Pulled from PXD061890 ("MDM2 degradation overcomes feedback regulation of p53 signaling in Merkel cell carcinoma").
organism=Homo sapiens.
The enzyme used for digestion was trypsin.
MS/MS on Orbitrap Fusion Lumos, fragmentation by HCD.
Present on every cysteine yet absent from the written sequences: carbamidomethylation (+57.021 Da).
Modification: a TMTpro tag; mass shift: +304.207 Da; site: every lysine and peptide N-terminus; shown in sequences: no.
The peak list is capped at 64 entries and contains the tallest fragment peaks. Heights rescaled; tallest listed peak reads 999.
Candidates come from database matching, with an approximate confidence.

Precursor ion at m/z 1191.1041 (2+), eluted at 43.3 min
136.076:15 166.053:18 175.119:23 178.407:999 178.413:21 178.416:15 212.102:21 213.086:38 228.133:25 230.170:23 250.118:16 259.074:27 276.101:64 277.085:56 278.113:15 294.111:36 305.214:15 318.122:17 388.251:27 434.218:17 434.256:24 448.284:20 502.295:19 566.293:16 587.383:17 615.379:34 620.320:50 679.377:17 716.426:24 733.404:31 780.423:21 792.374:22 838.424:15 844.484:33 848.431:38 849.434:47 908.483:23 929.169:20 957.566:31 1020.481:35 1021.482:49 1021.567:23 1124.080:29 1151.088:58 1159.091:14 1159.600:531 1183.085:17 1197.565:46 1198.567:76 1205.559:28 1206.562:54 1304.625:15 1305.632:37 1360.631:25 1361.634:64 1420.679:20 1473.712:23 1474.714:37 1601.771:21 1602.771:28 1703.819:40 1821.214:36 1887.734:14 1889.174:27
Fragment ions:
175.119	y1 +R
434.218	y3 +VC
838.424	y7
1197.565	y11
1360.631	y12 +Y
1473.712	y13 +L
1601.771	y14 +Q
566.293	b2 +M(+15.99)N
679.377	b3 +L
780.423	b4 +T
908.483	b5 +Q
1021.567	b6 +L
318.122	y2-NH3
502.295	b2-CH4SO
615.379	b3-CH4SO
716.426	b4-CH4SO
844.484	b5-CH4SO
957.566	b6-CH4SO
136.076	immonium Y
305.214	intact tag
1474.714	y13 M+1
1602.771	y14 M+1
Match: M(+15.99)NLTQLYGSNTAGYIVCR, 90%
Monoisotopic mass: 2380.1840 Da; Backbone bonds with an ion: 9 of 17; Source protein: Nuclear pore complex protein Nup160 (NUP160, Q12769); Taxon: Homo sapiens; Precursor neutral mass: 2380.194 Da; Stretches of unproven order: M1-N2, G8-T11, A12-I15, V16-C17